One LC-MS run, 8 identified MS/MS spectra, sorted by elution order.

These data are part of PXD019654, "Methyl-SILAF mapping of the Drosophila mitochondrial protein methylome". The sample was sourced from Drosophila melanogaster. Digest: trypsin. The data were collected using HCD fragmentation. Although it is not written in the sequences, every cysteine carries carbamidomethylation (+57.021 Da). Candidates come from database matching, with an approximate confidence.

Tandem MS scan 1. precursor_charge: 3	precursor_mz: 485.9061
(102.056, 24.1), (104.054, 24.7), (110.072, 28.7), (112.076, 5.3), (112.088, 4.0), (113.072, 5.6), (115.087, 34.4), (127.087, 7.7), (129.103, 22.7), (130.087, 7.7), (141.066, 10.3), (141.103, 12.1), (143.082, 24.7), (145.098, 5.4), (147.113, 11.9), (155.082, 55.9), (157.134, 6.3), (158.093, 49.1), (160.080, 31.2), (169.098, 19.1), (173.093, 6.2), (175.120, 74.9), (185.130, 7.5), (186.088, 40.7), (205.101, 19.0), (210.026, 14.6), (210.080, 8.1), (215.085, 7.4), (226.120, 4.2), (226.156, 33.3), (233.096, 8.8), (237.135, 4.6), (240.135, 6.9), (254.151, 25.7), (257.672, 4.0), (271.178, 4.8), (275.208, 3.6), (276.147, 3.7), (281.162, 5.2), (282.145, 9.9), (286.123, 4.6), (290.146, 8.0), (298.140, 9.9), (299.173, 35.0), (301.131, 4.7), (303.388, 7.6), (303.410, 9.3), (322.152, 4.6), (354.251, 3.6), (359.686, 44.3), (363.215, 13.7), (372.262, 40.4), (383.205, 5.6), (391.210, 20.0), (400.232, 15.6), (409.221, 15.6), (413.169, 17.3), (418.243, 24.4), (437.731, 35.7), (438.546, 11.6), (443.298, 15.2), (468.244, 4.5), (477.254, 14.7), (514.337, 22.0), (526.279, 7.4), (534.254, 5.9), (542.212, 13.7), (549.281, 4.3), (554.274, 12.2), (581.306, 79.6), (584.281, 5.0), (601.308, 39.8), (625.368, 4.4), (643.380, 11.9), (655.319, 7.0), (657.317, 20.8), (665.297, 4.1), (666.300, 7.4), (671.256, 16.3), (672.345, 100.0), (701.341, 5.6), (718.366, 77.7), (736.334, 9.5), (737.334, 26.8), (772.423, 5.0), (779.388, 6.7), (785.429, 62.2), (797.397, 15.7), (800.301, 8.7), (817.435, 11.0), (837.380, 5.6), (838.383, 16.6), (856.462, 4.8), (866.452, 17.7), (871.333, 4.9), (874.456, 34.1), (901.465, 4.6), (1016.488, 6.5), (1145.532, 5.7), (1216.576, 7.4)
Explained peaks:
y1: 147.113
y2: 275.208
y3: 372.262
y4: 443.298
y5: 514.337
y5++: 257.672
y6: 643.380
y7: 772.423
y8: 901.465
y9: 1016.488
y10: 1145.532
y11: 1216.576
y12++: 657.317
y12+++: 438.546
b2: 143.082
b3: 240.135
y1-H2O: 129.103
y1-NH3: 130.087
y3-H2O: 354.251
y6-H2O: 625.368
a2: 115.087
E immonium: 102.056
Hits:
1) AAPAEDEEEAAPKK (confidence 90%)
Monoisotopic mass: 1454.6889 Da
Explained intensity: 17%
Cleavages seen: 12 of 13
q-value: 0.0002
Residues the ladder does not order: none
Probable co-eluting peptide: NALANSPQR (2+, m/z 485.76): y1 175.120, b2 186.088, b3 299.173, y3 400.232, y5 601.308, y6 672.345, y7 785.429, y8 856.462

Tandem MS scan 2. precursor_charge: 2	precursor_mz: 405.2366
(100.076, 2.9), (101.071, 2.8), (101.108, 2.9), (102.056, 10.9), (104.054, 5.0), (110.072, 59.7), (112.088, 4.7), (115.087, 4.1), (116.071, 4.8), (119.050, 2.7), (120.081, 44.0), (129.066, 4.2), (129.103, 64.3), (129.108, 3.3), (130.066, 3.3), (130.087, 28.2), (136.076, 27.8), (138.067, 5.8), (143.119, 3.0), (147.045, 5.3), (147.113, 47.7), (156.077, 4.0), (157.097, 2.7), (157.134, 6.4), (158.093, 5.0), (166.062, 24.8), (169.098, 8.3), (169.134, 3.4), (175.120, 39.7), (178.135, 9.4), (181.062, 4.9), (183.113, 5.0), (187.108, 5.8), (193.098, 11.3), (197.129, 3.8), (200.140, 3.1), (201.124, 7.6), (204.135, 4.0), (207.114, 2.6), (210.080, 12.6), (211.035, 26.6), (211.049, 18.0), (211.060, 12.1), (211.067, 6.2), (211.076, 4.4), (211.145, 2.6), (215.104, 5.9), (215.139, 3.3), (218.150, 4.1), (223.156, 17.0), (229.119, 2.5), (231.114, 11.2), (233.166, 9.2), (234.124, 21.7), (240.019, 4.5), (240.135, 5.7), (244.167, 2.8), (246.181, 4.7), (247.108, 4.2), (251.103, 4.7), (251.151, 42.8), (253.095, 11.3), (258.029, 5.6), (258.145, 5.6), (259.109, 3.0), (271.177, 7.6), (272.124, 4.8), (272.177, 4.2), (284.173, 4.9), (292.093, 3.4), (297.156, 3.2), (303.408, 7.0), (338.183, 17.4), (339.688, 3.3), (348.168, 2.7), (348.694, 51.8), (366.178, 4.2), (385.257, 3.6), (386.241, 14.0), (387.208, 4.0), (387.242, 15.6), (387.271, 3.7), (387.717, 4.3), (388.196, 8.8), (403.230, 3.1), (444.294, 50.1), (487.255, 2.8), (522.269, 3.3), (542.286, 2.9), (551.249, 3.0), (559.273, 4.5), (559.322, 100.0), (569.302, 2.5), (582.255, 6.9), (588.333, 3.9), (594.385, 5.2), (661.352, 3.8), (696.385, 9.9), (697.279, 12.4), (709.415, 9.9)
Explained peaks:
y1: 175.120
y3: 387.271
y4: 444.294
y5: 559.322
y6: 696.385
y6++: 348.694
b2: 251.151
b3: 366.178
b5: 522.269
y1-NH3: 158.093
y2-NH3: 271.177
y6-H2O++: 339.688
b3-H2O: 348.168
a2: 223.156
a3: 338.183
int DGV: 272.124
H immonium: 110.072
R-NH3 immonium: 112.088
Hits:
1) LHDGVLR (confidence 99%)
Monoisotopic mass: 808.4555 Da
Explained intensity: 38%
Cleavages seen: 6 of 6
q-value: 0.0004
Residues the ladder does not order: none

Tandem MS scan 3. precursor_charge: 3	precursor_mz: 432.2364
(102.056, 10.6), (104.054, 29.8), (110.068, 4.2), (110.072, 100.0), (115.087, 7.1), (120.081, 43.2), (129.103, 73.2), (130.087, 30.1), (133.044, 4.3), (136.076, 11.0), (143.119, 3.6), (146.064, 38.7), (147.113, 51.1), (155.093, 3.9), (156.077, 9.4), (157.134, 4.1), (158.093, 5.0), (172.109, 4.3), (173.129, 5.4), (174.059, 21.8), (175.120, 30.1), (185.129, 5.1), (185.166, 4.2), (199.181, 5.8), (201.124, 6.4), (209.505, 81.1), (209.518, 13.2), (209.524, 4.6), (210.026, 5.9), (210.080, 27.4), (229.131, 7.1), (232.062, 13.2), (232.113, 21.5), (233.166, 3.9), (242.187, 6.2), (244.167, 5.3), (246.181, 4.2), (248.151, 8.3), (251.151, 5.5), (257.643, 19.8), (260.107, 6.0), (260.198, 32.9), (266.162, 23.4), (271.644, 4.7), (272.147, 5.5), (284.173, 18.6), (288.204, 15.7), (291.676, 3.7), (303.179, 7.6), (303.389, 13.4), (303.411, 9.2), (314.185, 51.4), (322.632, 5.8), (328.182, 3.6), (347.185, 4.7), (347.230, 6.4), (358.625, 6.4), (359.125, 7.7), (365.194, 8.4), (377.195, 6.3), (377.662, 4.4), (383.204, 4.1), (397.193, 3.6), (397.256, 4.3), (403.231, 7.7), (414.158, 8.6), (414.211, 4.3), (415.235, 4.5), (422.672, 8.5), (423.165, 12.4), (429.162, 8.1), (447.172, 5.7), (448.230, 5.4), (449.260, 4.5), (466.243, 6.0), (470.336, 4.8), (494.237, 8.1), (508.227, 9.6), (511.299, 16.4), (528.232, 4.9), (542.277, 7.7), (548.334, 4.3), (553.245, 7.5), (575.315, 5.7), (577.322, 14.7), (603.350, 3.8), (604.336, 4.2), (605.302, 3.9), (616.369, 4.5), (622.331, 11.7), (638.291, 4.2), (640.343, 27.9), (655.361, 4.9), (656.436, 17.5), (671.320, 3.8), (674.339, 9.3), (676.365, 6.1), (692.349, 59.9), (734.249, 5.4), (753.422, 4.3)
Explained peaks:
y1: 147.113
y2: 284.173
y3: 397.256
y4: 511.299
y5: 640.343
y6: 753.422
b2: 266.162
b4: 542.277
b4++: 271.644
b5: 655.361
b5++: 328.182
y1-H2O: 129.103
y1-NH3: 130.087
y5-H2O: 622.331
b2-H2O: 248.151
b3-H2O: 377.195
int NLH: 365.194
int ENLH: 494.237
E immonium: 102.056
H immonium: 110.072
F immonium: 120.081
Hits:
1) HKEFLENLHK (confidence 99%)
Monoisotopic mass: 1293.6830 Da
Explained intensity: 35%
Cleavages seen: 7 of 9
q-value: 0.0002
Residues the ladder does not order: H1-K2, E3-F4

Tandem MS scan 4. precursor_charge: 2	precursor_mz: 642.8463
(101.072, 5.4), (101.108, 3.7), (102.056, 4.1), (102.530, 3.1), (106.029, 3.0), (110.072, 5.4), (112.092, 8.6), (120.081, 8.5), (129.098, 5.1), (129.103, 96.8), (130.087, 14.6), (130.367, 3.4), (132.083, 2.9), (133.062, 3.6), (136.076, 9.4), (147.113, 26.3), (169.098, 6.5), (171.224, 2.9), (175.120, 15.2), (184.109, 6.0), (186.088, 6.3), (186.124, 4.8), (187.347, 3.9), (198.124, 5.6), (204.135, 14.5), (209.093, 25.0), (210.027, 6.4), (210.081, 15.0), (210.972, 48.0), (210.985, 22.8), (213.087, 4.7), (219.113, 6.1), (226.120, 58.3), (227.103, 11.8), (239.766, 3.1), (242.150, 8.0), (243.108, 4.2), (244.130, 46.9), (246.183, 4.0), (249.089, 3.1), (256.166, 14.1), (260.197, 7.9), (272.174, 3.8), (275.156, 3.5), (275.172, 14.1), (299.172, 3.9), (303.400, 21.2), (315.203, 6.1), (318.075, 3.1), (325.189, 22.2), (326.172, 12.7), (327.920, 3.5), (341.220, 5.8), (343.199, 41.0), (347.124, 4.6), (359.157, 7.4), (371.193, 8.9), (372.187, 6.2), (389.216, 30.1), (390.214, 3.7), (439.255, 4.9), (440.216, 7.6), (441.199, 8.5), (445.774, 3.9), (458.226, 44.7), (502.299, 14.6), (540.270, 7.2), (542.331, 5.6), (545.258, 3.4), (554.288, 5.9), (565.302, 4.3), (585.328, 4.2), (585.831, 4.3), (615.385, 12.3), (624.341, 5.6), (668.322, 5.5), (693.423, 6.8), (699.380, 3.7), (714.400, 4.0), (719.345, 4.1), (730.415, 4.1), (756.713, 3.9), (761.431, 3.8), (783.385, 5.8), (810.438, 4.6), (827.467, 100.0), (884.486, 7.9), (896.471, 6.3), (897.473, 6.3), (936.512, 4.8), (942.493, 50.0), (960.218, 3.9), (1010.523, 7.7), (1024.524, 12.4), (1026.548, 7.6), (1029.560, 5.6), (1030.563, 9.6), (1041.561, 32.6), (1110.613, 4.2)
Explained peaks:
y1: 147.113
y2: 204.135
y3: 275.172
y4: 389.216
y5: 502.299
y6: 615.385
y7: 730.415
y8: 827.467
y9: 942.493
y10: 1041.561
y11++: 585.328
b2: 244.130
b3: 343.199
b4: 458.226
b7: 783.385
b8: 896.471
b9: 1010.523
y1-H2O: 129.103
y1-NH3: 130.087
y2-H2O: 186.124
y4-NH3: 372.187
y8-NH3: 810.438
b2-H2O: 226.120
b2-NH3: 227.103
b3-H2O: 325.189
b3-NH3: 326.172
b4-H2O: 440.216
b4-NH3: 441.199
a3: 315.203
int NA: 186.088
int DP: 213.087
int NAG: 243.108
int INA: 299.172
int LIN: 341.220
int PDLI: 439.255
int PDLINA: 624.341
K immonium: 101.108
y11++ isotope: 585.831
b8 isotope: 897.473
Hits:
1) DKVDPDLINAGK (confidence 99%)
Monoisotopic mass: 1283.6721 Da
Explained intensity: 63%
Cleavages seen: 11 of 11
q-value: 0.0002
Residues the ladder does not order: none

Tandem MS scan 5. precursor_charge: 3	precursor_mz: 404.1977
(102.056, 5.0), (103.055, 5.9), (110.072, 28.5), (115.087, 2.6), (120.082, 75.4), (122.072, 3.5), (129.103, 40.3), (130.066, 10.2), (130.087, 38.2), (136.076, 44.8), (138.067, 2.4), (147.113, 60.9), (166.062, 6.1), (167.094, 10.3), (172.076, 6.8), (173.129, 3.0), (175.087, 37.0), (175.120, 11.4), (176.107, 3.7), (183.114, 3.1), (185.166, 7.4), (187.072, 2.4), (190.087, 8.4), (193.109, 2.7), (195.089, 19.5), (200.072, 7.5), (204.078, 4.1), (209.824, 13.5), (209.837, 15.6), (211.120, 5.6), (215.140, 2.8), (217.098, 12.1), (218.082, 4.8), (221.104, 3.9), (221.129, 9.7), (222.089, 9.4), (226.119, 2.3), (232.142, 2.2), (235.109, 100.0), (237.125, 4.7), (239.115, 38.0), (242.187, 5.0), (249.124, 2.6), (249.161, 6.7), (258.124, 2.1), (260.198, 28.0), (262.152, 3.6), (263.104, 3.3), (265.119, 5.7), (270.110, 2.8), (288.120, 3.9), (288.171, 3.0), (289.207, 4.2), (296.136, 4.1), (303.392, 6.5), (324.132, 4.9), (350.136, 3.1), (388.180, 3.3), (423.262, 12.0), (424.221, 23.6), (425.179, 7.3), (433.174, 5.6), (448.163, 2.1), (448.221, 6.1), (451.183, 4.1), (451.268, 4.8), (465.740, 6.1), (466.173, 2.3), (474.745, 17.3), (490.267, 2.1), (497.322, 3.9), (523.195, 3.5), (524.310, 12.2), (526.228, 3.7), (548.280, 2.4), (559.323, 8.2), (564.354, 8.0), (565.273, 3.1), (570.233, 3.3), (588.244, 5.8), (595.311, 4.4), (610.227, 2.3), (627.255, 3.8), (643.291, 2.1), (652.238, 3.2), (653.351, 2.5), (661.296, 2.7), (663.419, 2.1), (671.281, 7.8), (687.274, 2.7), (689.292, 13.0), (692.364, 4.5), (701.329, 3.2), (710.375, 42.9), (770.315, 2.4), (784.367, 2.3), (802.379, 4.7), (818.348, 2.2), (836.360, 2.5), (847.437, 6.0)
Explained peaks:
y1: 147.113
y2: 260.198
y3: 423.262
y4: 524.310
y5: 653.351
y6: 710.375
y7: 847.437
y7++: 424.221
y8++: 474.745
y9++: 548.280
b2: 263.104
b6: 687.274
y1-H2O: 129.103
y1-NH3: 130.087
y2-H2O: 242.187
y6-H2O: 692.364
y8-H2O++: 465.740
b7-H2O: 770.315
a2: 235.109
int HG-CO: 167.094
int GE: 187.072
int HG: 195.089
int TH-CO: 211.120
int TH-H2O: 221.104
int FT-CO: 221.129
int TY-CO: 237.125
int TH: 239.115
int FT: 249.124
int TY: 265.119
int GET-H2O: 270.110
int GET: 288.120
int THG: 296.136
int HGE: 324.132
int THGE: 425.179
int GETY: 451.183
E immonium: 102.056
H immonium: 110.072
F immonium: 120.082
Y immonium: 136.076
Hits:
1) DFTHGETYIK (confidence 99%)
Monoisotopic mass: 1209.5666 Da
Explained intensity: 67%
Cleavages seen: 9 of 9
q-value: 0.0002
Residues the ladder does not order: none

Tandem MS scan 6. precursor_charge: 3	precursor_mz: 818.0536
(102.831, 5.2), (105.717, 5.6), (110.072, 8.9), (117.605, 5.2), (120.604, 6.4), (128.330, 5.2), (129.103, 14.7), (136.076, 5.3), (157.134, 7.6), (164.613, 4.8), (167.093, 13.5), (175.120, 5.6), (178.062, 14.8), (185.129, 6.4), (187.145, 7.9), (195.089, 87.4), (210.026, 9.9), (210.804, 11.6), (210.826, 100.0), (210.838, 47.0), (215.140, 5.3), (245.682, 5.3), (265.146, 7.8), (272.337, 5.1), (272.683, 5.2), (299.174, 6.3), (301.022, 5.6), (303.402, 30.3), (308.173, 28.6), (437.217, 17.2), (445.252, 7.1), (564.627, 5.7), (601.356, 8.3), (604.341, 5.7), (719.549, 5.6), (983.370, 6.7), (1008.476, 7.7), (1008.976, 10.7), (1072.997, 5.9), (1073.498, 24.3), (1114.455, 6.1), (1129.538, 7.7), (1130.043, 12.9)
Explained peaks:
y1: 175.120
y4: 445.252
y5: 601.356
y16++: 1008.476
y17++: 1072.997
y18++: 1129.538
b2: 195.089
b3: 308.173
b4: 437.217
a2: 167.093
H immonium: 110.072
Y immonium: 136.076
y16++ isotope: 1008.976
y18++ isotope: 1130.043
Hits:
1) GHIESLYNKYQECNDRVNGR (confidence 90%)
Monoisotopic mass: 2451.1350 Da
Explained intensity: 38%
Cleavages seen: 6 of 19
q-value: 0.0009
Residues the ladder does not order: G1-H2, S5-D15, V17-G19

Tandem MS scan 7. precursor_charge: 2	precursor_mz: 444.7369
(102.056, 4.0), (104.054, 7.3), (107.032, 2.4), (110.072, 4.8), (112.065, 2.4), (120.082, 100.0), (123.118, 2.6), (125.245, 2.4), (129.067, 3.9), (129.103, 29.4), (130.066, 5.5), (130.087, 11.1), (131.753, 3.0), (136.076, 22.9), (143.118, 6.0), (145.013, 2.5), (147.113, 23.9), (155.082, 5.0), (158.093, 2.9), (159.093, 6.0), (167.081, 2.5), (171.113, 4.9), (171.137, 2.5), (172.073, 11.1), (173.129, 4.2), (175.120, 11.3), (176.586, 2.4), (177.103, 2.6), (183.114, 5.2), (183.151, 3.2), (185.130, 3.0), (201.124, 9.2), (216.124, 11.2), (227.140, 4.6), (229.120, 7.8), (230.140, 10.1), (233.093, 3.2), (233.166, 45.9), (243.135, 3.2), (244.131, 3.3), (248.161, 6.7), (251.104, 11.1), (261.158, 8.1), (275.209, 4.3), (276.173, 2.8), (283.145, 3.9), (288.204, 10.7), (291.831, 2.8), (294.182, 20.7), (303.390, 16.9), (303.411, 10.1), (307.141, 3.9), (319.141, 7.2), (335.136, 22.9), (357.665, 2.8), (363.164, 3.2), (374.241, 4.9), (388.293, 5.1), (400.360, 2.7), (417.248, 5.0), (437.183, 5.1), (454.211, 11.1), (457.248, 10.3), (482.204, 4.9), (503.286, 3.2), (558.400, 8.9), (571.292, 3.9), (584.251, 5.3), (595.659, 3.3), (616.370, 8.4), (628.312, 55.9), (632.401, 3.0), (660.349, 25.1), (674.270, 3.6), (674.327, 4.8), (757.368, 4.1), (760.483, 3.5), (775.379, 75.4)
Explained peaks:
y1: 147.113
y2: 294.182
y3: 457.248
y4: 571.292
y5: 628.312
y6: 775.379
b2: 261.158
y1-H2O: 129.103
y1-NH3: 130.087
y2-H2O: 276.173
a2: 233.166
int GN: 172.073
int FGN: 319.141
int GNY: 335.136
int FGNY: 482.204
F immonium: 120.082
Y immonium: 136.076
Hits:
1) LFGNYFK (confidence 99%)
Monoisotopic mass: 887.4541 Da
Explained intensity: 57%
Cleavages seen: 6 of 6
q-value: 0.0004
Residues the ladder does not order: none

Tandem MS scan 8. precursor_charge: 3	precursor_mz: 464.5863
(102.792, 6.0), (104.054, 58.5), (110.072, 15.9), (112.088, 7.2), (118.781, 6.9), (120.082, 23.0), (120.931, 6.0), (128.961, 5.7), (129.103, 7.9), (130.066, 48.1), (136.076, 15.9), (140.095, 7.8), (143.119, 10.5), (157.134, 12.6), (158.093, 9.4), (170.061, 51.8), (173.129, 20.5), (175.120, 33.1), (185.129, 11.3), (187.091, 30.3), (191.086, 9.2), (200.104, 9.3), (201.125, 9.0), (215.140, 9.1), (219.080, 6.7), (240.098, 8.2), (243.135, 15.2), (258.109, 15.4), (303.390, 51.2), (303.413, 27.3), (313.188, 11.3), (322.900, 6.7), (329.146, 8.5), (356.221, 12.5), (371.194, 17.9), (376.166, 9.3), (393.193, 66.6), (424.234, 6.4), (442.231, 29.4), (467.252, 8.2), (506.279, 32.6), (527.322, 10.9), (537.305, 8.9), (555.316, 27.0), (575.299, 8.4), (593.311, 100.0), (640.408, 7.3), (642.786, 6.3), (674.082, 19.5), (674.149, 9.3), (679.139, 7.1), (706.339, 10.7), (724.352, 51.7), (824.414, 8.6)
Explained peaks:
y1: 175.120
y3: 393.193
y4: 506.279
y5: 593.311
y6: 724.352
b2: 185.129
b3: 313.188
b4: 442.231
b5: 555.316
y1-NH3: 158.093
y3-NH3: 376.166
y5-H2O: 575.299
y6-H2O: 706.339
y8-NH3++: 467.252
b5-H2O: 537.305
a2: 157.134
a5: 527.322
int SL-CO: 173.129
int MS-CO: 191.086
int AQ: 200.104
int SL: 201.125
int EL-CO: 215.140
int MS: 219.080
int QE-H2O: 240.098
int EL: 243.135
int QE: 258.109
int AQE: 329.146
int ELL: 356.221
int QEL: 371.194
M immonium: 104.054
R-NH3 immonium: 112.088
Hits:
1) LAQELLMSLSMR (confidence 99%)
Monoisotopic mass: 1390.7312 Da
Explained intensity: 63%
Cleavages seen: 9 of 11
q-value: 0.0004
Residues the ladder does not order: L1-A2, S10-M11